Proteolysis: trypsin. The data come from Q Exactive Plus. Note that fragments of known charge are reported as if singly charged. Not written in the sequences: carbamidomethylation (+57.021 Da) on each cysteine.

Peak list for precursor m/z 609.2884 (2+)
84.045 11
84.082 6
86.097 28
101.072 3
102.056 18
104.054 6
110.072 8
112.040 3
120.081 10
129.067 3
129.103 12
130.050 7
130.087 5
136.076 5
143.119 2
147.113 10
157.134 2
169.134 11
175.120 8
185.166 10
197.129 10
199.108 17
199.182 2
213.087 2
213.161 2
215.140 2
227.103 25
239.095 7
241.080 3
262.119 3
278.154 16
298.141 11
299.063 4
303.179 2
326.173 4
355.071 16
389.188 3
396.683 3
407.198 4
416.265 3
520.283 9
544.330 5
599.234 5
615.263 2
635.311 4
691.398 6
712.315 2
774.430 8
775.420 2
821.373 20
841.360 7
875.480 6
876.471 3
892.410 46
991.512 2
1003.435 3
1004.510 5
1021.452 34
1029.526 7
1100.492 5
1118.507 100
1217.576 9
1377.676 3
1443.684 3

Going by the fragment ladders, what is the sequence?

The precursor ion at m/z 609.2884 carries charge 2+, so its neutral mass is 1216.562 Da.

The y-ion series, read from the C-terminus, with a start of 19.018 (water plus a proton):
y1 147.113: +128.095 = K
y2 278.154: +131.041 = M
y3 407.198: +129.044 = E
y4 520.283: +113.085 = L/I
y5 635.311: +115.028 = D
y ion 821.373: +186.062 = a mass that would fit W, or A + D, or E + G
y ion 892.410: +71.037 = A
y ion 1021.452: +129.042 = E
y ion 1118.507: +97.055 = P
Step from the final y ion to the whole peptide (MH+): 99.06 = V

The b ions, taken from the N-terminus, build up from a proton (1.007):
b2 197.129: +196.122 = a mass that would fit P + V
b3 326.173: +129.044 = E

These singly charged ions give only part of the sequence: VPEA<186.062>DLEMK. L = Leu or Ile.

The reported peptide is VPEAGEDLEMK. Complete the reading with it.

Gap 186.062 -> GE (186.064)
Total: 1216.565 Da calculated, 1216.562 Da from the precursor.

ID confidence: 0.99
Peak labels:
| m/z | ion |
|---|---|
| 84.045 | Imm-E-18 |
| 84.082 | Imm-K-17 |
| 86.097 | Imm-L/I |
| 101.072 | int. AG-28 |
| 102.056 | Imm-E |
| 104.054 | Imm-M |
| 129.067 | int. AG |
| 129.103 | y1-18 |
| 130.087 | y1-17 |
| 147.113 | y1 |
| 169.134 | a2 |
| 197.129 | b2 |
| 199.108 | int. PE-28 |
| 227.103 | int. PE |
| 278.154 | y2 |
| 298.141 | int. PEA |
| 326.173 | b3 |
| 389.188 | y3-18 |
| 407.198 | y3 |
| 520.283 | y4 |
| 599.234 | int. PEAGED |
| 635.311 | y5 |
| 821.373 | y7 |
| 892.410 | y8 |
| 1003.435 | y9-18 |
| 1021.452 | y9 |
| 1100.492 | y10-18 |
| 1118.507 | y10 |
| 1217.576 | precursor |